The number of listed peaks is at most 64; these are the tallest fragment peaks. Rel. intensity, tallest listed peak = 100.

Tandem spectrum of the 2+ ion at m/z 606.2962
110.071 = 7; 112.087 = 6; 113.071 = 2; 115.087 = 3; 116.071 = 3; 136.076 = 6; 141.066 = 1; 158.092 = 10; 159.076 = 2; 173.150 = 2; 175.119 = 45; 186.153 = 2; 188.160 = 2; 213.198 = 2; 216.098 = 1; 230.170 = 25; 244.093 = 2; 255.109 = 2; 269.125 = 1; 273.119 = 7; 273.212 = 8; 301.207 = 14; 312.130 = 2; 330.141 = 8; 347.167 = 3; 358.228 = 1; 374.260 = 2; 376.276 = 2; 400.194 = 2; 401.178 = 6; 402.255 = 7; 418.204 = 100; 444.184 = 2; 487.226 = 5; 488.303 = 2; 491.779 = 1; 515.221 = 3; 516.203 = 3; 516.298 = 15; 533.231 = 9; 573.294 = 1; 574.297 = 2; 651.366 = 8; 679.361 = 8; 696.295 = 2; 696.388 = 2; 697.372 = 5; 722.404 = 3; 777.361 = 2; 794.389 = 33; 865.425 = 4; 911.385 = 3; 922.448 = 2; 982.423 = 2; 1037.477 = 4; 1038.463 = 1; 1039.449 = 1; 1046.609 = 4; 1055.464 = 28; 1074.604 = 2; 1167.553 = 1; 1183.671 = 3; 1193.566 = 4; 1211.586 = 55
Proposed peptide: (tmt)-ATNYN(deam)AGDR [0.99]
Modifications: a TMT 6/10/11-plex tag on the N-terminus and deamidation on N5
Chemical formula: C47[13C]4H79N14[15N]O19
Share of listed intensity explained: 80%
Bond coverage: 8 of 8
Protein match: Lysozyme C (LYZ, P61626)
Residues: 60-68
Protein's organism: Homo sapiens
Precursor neutral mass: 1210.578 Da
Order not fixed by the main ion series: none
Peak labels:
y1	175.119
y3	347.167
y4	418.204
y5	533.231
y6	696.295
y8	911.385
b1	301.207
b2	402.255
b3	516.298
b4	679.361
b5	794.389
b6	865.425
b7	922.448
b8	1037.477
y1-NH3	158.092
y2-NH3	273.119
y3-NH3	330.141
y4-H2O	400.194
y4-NH3	401.178
y5-H2O	515.221
y5-NH3	516.203
b5-NH3	777.361
a1	273.212
a2	374.260
a3	488.303
a4	651.366
prec	1211.586
internal-TN	216.098
internal-N(deam)AG	244.093
R-NH3 immonium	112.087
Y immonium	136.076
tag ion	230.170

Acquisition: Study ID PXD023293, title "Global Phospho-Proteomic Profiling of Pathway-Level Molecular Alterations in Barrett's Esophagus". Sample origin: Homo sapiens. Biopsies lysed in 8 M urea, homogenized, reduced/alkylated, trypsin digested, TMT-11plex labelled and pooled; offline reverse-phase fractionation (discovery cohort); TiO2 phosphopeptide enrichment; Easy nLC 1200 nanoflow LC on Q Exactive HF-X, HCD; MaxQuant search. Sample details: material: esophageal biopsy; multiplexed: Barrett's esophagus, paired adjacent normal and non-Barrett's control biopsies. Digestion was done with trypsin. Run on Q Exactive HF-X. The software merged each recognised isotope cluster into one peak at charge 1.